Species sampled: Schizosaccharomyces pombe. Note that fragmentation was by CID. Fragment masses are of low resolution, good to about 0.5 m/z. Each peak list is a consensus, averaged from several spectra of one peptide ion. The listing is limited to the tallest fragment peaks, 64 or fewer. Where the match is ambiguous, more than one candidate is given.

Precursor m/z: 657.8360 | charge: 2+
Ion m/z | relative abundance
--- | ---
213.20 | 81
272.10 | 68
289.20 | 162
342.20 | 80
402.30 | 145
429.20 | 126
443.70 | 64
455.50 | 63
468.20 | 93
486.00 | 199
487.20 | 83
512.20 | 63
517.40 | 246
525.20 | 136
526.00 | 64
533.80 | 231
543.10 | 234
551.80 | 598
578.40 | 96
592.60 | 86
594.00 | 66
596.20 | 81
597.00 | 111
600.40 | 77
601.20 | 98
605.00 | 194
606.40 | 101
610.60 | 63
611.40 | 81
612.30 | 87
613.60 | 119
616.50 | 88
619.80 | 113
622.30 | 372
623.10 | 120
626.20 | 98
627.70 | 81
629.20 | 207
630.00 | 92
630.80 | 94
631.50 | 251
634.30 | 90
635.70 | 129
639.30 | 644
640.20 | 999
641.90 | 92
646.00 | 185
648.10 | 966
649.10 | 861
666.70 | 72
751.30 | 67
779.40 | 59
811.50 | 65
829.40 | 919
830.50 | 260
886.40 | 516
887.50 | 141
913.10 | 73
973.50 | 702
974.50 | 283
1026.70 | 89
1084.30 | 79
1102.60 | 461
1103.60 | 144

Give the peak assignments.
289.20 -> y2 +NR; 402.30 -> y3 +I; 517.40 -> y4 +D; 631.50 -> y5 +N; 829.40 -> y7 +PT; 886.40 -> y8 +G; 443.70 -> y8++; 973.50 -> y9 +S; 1102.60 -> y10 +E; 551.80 -> y10++; 213.20 -> b2 +LV; 342.20 -> b3 +E; 429.20 -> b4 +S; 1026.70 -> b10; 272.10 -> y2-NH3; 811.50 -> y7-H2O; 468.20 -> b5-H2O; 830.50 -> y7 iso1; 887.50 -> y8 iso1; 974.50 -> y9 iso1; 1103.60 -> y10 iso1

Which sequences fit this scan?
LVESGPTNDINR [0.99]

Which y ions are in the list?
y2, y3, y4, y5, y7, y8, y9 and y10.

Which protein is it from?
Pre-mRNA-splicing factor cwf5 (cwf5, O59800), residues 102 to 113.

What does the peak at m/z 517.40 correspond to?
m/z 517.40: y4, the last 4 residues (DINR), charge 1+.

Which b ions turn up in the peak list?
b2, b3, b4 and b10.